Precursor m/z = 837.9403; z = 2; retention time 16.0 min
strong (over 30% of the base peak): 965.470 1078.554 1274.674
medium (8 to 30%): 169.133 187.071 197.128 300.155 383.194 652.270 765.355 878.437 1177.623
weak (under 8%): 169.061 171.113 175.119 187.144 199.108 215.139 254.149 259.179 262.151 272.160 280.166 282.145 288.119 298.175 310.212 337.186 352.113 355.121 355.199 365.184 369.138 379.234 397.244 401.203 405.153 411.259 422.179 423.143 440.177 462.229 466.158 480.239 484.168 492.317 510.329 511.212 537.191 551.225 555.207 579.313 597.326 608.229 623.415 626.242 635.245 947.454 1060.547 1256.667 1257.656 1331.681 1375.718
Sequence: EGLTPVLSLLTEC[Carbamidomethyl]SR (secure)
Modifications: carbamidomethylation on C13; Chemical formula: C71H123N19O25S; Precursor mass error: +0.1 ppm; Matched intensity: 89%; Cleavages seen: 13 of 14; Residues the ladder does not order: E1-G2
Fragment annotation: 175.119 is y1, 262.151 is y2, 422.179 is y3, 551.225 is y4, 652.270 is y5, 765.355 is y6, 878.437 is y7, 965.470 is y8, 1078.554 is y9, 1177.623 is y10, 1274.674 is y11, 1375.718 is y12, 187.071 is b2, 300.155 is b3, 401.203 is b4, 597.326 is b6, 405.153 is y3-NH3, 635.245 is y5-NH3, 947.454 is y8-H2O, 1060.547 is y9-H2O, 1256.667 is y11-H2O, 1257.656 is y11-NH3, 169.061 is b2-H2O, 282.145 is b3-H2O, 383.194 is b4-H2O, 579.313 is b6-H2O, 272.160 is a3, 169.133 is int PV-CO, 171.113 is int GL, 187.144 is int LT-CO, 197.128 is int PV, 199.108 is int TP, 215.139 is int LT, 280.166 is int TPV-H2O, 298.175 is int TPV, 310.212 is int PVL, 397.244 is int PVLS, 411.259 is int LTPV, 510.329 is int PVLSL, 623.415 is int PVLSLL

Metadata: Protein digestion was performed with trypsin. Spectra were acquired on Orbitrap Fusion Lumos.